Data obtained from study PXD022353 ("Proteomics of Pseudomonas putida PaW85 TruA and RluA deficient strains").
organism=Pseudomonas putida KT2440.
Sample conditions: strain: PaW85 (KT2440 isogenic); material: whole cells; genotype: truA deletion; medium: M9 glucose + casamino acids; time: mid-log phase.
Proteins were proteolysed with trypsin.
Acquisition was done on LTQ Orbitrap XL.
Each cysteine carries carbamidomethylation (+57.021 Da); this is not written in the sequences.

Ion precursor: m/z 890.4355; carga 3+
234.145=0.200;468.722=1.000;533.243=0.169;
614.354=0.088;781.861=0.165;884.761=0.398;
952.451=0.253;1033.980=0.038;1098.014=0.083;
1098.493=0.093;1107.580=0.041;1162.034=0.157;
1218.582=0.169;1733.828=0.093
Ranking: {"RRGHNEADEPNGTQPLMYQQISK": 0.90}
Calculated monoisotopic mass: 2668.2776 Da
Intensity explained: 94%
Cleavages seen: 8 of 22
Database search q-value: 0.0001
Neutral mass: 2668.285 Da
Peaks accounted for:
ion	m/z
y2	234.15
b8++	468.72
b9++	533.24
b14++	781.86
parent-NH3+++	884.76
b17++	952.45
b18++	1033.98
b19++	1098.01
y9	1107.58
b20++	1162.03
b21++	1218.58
y15	1733.83